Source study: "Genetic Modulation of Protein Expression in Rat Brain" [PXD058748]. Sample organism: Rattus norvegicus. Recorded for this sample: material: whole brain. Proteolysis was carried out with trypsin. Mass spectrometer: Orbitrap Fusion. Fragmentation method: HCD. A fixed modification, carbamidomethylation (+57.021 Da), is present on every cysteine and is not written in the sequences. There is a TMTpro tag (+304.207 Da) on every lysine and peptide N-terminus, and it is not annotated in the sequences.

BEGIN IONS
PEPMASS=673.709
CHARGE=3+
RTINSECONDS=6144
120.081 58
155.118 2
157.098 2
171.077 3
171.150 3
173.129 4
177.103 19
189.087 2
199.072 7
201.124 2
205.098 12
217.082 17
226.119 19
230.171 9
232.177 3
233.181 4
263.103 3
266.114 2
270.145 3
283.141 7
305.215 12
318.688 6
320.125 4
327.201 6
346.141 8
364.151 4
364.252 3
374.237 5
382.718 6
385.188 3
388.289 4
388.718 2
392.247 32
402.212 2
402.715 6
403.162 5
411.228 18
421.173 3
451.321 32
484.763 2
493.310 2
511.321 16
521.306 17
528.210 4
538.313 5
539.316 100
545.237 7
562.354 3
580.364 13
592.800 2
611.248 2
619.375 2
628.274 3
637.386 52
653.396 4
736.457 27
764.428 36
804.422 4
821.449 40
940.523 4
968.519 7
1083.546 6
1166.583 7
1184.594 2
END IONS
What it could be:
- SFPQGFDTVVGEK | very high, 99%
Mods: only the fixed ones; Monoisotopic mass: 2018.0970 Da; Bond coverage: 11 of 12; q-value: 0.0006; Protein: ATP-binding cassette sub-family B member 10, mitochondrial (Abcb10, Q5FVL8); Residues: 583-595; Organism: Rattus norvegicus; Precursor neutral mass: 2018.105 Da; Order not fixed by the main ion series: P3-Q4
Assigned peaks: 539.316 = b2+, 120.081 = F immonium, 637.386 = y3+, 821.449 = b5+, 764.428 = b4+, 392.247 = b1+, 451.321 = y1+, 736.457 = y4+, 226.119 = internal-PQ, 177.103 = internal-GF-CO, 521.306 = b2-H2O+, 217.082 = internal-DT, 511.321 = a2+, 580.364 = y2+, 205.098 = internal-GF, 305.215 = intact tag, 346.141 = internal-FDT-H2O, 199.072 = internal-DT-H2O, 283.141 = internal-PQG, 968.519 = b6+, 545.237 = internal-PQGFD, 1166.583 = b8-H2O+, 1083.546 = b7+, 173.129 = internal-TV-CO, 320.125 = internal-GFD, 940.523 = a6+, 804.422 = b5-NH3+, 364.151 = internal-FDT, 364.252 = a1+, 263.103 = internal-FD, 562.354 = y2-H2O+, 421.173 = internal-GFDT, 619.375 = y3-H2O+, 201.124 = internal-TV, 189.087 = internal-DT-CO, 1184.594 = b8+, 157.098 = internal-VG